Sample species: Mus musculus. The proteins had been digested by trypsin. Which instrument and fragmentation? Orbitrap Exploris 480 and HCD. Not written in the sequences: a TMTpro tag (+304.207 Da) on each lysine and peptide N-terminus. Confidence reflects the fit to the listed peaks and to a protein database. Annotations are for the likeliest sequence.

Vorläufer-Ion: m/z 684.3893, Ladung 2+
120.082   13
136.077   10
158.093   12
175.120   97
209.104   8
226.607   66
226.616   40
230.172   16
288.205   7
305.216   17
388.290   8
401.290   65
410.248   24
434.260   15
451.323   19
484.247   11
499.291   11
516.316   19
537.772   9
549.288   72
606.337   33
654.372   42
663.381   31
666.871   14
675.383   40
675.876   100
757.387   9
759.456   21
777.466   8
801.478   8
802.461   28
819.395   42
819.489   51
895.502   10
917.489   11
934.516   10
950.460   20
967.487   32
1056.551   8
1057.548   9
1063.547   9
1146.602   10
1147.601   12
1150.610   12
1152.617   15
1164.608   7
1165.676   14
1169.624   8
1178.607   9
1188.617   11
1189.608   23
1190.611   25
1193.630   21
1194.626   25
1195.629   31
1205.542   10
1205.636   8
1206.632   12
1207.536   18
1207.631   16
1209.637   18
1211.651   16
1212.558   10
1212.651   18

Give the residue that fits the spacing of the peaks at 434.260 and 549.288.
For a gap of 115.028, the match is aspartate (D), with residue mass 115.027.

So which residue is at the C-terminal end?
Arginine (R)

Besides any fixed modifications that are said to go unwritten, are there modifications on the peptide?
No modifications to list.

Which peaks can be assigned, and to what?
175.120 (y1), 288.205 (y2), 401.290 (y3), 516.316 (y4), 819.489 (y6), 410.248 (y6(2+)), 934.516 (y7), 434.260 (b1), 549.288 (b2), 967.487 (b5), 484.247 (b5(2+)), 158.093 (y1-NH3), 499.291 (y4-NH3), 801.478 (y6-H2O), 802.461 (y6-NH3), 917.489 (y7-NH3), 950.460 (b5-NH3), 1063.547 (b6-NH3), 675.383 (p-H2O(2+)), 675.876 (p-NH3(2+)), 120.082 (imm F), 305.216 (whole tag)

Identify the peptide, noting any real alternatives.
{"EDFRDLIR": 0.99}

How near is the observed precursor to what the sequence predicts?
The theoretical value, m/z 684.3838, yields a relative error of +8.1 ppm.

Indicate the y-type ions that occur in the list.
y1, y2, y3, y4, y6 and y7.

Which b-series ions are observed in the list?
b1, b2 and b5.